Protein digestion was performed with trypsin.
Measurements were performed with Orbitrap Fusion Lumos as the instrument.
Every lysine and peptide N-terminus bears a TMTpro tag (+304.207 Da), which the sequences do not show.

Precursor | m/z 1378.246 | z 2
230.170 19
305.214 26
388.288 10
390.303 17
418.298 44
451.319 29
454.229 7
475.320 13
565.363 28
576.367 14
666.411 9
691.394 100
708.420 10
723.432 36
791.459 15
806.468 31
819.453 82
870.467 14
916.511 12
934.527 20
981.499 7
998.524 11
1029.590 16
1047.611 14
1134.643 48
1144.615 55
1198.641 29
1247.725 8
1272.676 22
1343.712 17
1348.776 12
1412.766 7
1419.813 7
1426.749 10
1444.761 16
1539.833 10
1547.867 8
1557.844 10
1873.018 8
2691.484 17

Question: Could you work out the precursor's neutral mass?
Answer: 2754.477 Da, the result of (m/z minus 1.00728) times 2.

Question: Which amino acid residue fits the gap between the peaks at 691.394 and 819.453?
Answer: Here the gap is 128.059, a match for glutamine (Q) with its residue mass of 128.059.

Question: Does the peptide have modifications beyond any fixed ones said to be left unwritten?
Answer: Yes; oxidation on M16.

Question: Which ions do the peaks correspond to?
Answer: 305.214 intact tag | 390.303 a1 | 418.298 b1 | 451.319 y1 | 454.229 internal-DQPL | 475.320 b2 | 565.363 y2 | 576.367 b3 | 666.411 y3 | 691.394 b4 | 723.432 y4 | 791.459 a5 | 806.468 y5-CH4SO | 819.453 b5 | 870.467 y5 | 916.511 b6 | 934.527 y6-CH4SO | 981.499 y6-NH3 | 998.524 y6 | 1029.590 b7 | 1047.611 y7-CH4SO | 1134.643 y8-CH4SO | 1144.615 b8 | 1198.641 y8 | 1247.725 y9-CH4SO | 1272.676 b9 | 1343.712 b10 | 1348.776 y10-CH4SO | 1412.766 y10 | 1419.813 y11-CH4SO | 1426.749 b11-H2O | 1444.761 b11 | 1539.833 b12-H2O | 1547.867 y12-CH4SO | 1557.844 b12

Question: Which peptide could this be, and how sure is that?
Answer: LGTDQPLDQATISLQM[Oxidation]GTNK, probability 0.99

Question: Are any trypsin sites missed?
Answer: No missed sites.